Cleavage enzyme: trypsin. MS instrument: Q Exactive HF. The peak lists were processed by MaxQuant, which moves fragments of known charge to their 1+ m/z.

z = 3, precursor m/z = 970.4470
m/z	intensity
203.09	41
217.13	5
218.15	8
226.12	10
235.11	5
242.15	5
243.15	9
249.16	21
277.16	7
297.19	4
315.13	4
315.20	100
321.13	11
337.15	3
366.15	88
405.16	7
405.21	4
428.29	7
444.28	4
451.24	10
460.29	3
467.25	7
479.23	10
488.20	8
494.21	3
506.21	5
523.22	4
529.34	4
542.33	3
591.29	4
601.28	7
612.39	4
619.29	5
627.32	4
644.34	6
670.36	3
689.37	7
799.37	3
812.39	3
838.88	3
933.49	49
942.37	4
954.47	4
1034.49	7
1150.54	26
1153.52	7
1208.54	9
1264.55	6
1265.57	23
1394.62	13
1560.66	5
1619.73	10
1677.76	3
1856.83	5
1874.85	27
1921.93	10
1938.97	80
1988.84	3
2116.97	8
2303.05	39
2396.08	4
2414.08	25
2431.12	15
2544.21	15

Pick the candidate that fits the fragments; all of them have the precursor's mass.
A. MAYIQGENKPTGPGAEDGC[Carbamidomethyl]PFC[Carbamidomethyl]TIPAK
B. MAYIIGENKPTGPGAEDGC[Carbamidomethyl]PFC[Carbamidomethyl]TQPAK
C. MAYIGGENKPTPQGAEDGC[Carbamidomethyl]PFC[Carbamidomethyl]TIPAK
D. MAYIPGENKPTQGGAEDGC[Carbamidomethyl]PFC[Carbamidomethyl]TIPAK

A

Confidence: confident, 99%
Fragment assignments:
ion	m/z
b2	203.09
y2	218.15
int(PGA)	226.12
int(AY)	235.11
int(IQ)	242.15
int(NK)	243.15
int(YI-CO)	249.16
int(YI)	277.16
y3-H2O	297.19
int(QGE)	315.13
y3	315.20
b3	366.15
int(C[Carbamidomethyl]PF)	405.16
int(YIQ)	405.21
y4	428.29
a4	451.24
y8++	467.25
b4	479.23
int(PFC[Carbamidomethyl]T)	506.21
y5	529.34
int(PFC[Carbamidomethyl]TI)	619.29
y6	689.37
y16++	838.88
y8	933.49
y10	1150.54
y11	1265.57
y12	1394.62
y15	1619.73
y18-H2O	1856.83
y18	1874.85
y20	2116.97
y22	2303.05
y23-NH3	2414.08
y23	2431.12
y24	2544.21